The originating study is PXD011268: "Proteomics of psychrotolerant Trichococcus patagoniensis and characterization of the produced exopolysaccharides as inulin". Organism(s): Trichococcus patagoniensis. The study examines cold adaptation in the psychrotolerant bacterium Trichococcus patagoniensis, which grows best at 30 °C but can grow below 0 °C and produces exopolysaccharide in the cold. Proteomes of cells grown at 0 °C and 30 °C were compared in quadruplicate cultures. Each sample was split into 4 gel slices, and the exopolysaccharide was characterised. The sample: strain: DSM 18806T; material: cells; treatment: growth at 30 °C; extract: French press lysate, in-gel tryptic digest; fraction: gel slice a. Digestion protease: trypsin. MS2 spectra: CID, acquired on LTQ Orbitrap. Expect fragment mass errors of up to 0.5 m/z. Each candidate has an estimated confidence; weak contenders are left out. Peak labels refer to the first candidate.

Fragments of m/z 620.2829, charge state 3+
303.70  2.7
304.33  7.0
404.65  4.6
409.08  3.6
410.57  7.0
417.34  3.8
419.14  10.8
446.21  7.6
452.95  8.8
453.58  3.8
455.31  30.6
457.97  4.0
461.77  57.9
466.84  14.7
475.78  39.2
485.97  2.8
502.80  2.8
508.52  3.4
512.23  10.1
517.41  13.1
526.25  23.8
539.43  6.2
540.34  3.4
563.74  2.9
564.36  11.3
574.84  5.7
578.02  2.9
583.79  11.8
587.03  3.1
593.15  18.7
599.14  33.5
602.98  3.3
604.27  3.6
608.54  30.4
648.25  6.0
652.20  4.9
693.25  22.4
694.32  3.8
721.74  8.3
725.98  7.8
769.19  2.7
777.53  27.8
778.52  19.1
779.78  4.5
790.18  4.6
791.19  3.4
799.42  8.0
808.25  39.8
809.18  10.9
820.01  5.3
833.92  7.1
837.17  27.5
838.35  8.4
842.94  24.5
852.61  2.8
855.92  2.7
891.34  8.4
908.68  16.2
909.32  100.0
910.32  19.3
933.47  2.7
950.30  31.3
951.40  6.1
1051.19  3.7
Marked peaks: y6^2 404.65, b3 409.08, b7^2 419.14, y7^2 455.31, b8-H2O^2 466.84, b8^2 475.78, y8^2 512.23, b9-H2O^2 517.41, b9^2 526.25, y4 564.36, b10^2 583.79, y10^2 604.27, b11^2 648.25, b5 652.20, y5 693.25, y5 isotope 694.32, b12^2 721.74, y12^2 725.98, y13^2 799.42, y6 808.25, y6 isotope 809.18, b7 837.17, b7 isotope 838.35, b14^2 842.94, y7-H2O 891.34, y7 909.32, y7 isotope 910.32, b8 950.30, b8 isotope 951.40
Assignment: M[Oxidation]NFKDQGITDEM[Oxidation]LER
Confidence in the match: 0.99
Other contenders: none
Modified residues: oxidation on M1 and oxidation on M12 | Share of listed intensity explained: 61% | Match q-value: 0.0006 | From protein: Aldehyde-alcohol dehydrogenase (C8U37_1337, A0A2T5I843) | Position in protein: 816-830 | Species: Trichococcus patagoniensis | Neutral mass: 1857.827 Da | Residues the ladder does not order: M1-N2, K4-D5, Q6-G7, L13-E14